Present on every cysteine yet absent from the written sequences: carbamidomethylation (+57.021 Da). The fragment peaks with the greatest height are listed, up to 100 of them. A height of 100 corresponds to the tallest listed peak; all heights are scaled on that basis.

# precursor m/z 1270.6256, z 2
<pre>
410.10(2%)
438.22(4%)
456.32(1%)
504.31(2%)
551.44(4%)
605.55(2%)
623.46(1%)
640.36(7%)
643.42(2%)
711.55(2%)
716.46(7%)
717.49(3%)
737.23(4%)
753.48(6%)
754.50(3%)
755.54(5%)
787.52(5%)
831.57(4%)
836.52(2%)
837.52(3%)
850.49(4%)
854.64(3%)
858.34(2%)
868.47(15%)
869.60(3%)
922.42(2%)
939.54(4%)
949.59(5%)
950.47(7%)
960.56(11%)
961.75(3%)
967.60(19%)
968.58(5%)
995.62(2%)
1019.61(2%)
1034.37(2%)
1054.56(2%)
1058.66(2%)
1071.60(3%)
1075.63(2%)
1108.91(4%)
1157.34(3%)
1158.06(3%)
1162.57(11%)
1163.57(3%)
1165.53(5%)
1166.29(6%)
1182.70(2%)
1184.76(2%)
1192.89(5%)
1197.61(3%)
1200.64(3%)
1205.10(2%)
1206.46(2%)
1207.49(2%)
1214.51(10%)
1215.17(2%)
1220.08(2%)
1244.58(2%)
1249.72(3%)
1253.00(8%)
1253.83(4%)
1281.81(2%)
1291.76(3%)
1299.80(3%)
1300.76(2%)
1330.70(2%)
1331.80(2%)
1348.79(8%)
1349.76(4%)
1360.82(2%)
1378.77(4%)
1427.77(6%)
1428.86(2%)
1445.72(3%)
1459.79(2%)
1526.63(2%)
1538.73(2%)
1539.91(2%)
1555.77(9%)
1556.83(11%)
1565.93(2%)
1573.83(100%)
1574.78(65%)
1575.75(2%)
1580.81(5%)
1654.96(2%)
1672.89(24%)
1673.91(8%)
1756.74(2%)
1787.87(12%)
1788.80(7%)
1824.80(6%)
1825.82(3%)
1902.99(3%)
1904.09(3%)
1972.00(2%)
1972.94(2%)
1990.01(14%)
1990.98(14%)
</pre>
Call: IPNLISDDVPQGESDEDNVEVKK
Probability correct: 99%
Theoretical neutral mass: 2539.2290 Da; Mass error: +3.0 ppm; Explained intensity: 76%; Cleavages seen: 14 of 22; Order not shown by the fragments: P2-L4, P10-Q11, N18-K23
Assignments:
716.46 → y6
831.57 → y7
960.56 → y8
1075.63 → y9
1162.57 → y10
1291.76 → y11
1348.79 → y12
1573.83 → y14
787.52 → y14++
1672.89 → y15
1787.87 → y16
1902.99 → y17
1990.01 → y18
995.62 → y18++
1214.51 → y22++
438.22 → b4
551.44 → b5
753.48 → b7
868.47 → b8
967.60 → b9
1249.72 → b12
1378.77 → b13
1580.81 → b15
1824.80 → b17
1330.70 → y12-H2O
1459.79 → y13-NH3
1555.77 → y14-H2O
1556.83 → y14-NH3
850.49 → b8-H2O
949.59 → b9-H2O
950.47 → b9-NH3
1360.82 → b13-H2O
939.54 → a9
717.49 → y6 isotope
754.50 → b7 isotope
869.60 → b8 isotope
961.75 → y8 isotope
968.58 → b9 isotope
1163.57 → y10 isotope
1349.76 → y12 isotope
1574.78 → y14 isotope
1673.91 → y15 isotope
1788.80 → y16 isotope
1825.82 → b17 isotope
1904.09 → y17 isotope
1990.98 → y18 isotope

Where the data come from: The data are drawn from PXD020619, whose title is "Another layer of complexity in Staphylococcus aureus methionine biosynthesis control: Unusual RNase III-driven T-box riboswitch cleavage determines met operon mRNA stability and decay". The material is from Staphylococcus aureus subsp. aureus str. Newman. Sample details: strain: Newman; material: cells; medium: chemically defined medium without methionine; treatment: methionine addition after methionine deprivation; dose: 10 mM methionine; time: 60 min after methionine addition; method: Orbitrap Elite, label-free. Digest: trypsin. The peptide ions were fragmented by CID. Expect fragment mass errors of up to 0.5 m/z.